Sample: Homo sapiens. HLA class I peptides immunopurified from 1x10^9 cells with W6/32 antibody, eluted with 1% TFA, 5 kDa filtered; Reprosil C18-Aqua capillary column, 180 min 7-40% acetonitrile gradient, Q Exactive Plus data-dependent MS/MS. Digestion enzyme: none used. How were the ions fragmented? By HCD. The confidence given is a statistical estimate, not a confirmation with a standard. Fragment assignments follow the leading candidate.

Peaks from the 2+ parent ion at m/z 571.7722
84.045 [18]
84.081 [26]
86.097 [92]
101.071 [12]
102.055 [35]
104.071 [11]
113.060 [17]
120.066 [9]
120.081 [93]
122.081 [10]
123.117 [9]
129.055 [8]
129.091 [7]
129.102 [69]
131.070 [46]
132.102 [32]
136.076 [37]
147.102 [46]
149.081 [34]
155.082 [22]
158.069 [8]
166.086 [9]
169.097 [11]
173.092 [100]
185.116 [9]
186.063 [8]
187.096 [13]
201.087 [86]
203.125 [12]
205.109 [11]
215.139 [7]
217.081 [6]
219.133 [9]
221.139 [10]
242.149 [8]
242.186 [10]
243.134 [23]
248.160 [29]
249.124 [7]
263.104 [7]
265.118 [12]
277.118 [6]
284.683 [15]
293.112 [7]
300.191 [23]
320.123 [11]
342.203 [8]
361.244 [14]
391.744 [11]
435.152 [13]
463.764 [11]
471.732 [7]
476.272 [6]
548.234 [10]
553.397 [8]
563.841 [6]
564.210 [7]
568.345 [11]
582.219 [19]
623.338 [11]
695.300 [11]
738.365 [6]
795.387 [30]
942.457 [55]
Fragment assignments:
- 120.066: y1 +T
- 248.160: y2 +K
- 361.244: y3 +I
- 476.272: y4 +D
- 623.338: y5 +F
- 738.365: y6 +D
- 795.387: y7 +G
- 942.457: y8 +F
- 471.732: y8++
- 201.087: b2 +AE
- 102.055: y1-H2O
- 173.092: a2
- 242.186: IK internal
- 249.124: EF-CO internal
- 263.104: DF internal
- 277.118: EF internal
- 320.123: FGD internal
- 435.152: GDFD internal
- 84.045: immonium E-H2O
- 84.081: immonium K-NH3
- 86.097: immonium L/I
- 120.081: immonium F
Call: AEFGDFDIKT (confidence 99%)
PTMs: none; Molecular formula: C52H75N11O18; Theoretical neutral mass: 1141.5292 Da; Error: +0.6 ppm; Share of listed intensity explained: 50%; Cleavages seen: 8 of 9; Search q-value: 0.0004; Taxon: Homo sapiens; Measured neutral mass: 1141.530 Da; Order taken from the database: A1-E2